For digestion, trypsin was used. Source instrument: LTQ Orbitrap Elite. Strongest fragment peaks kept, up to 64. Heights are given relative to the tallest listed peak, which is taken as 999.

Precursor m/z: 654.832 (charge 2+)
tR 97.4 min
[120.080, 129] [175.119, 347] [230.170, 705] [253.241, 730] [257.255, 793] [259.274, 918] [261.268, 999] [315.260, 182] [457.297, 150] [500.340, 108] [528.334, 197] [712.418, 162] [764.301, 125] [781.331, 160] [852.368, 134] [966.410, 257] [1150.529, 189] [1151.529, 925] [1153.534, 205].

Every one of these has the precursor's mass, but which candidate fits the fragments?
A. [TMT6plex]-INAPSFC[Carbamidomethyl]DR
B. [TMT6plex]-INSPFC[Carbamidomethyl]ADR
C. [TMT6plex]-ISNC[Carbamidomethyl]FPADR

Answer: A
How many b and y ions does each candidate match? 7 for A, 4 for B and 2 for C.

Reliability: 99%
Peak assignments:
120.080 → immonium F
175.119 → y(1)
230.170 → whole tag
315.260 → a(1)
457.297 → b(2)
500.340 → a(3)
528.334 → b(3)
712.418 → b(5)
764.301 → y(6)-NH3
781.331 → y(6)
852.368 → y(7)
966.410 → y(8)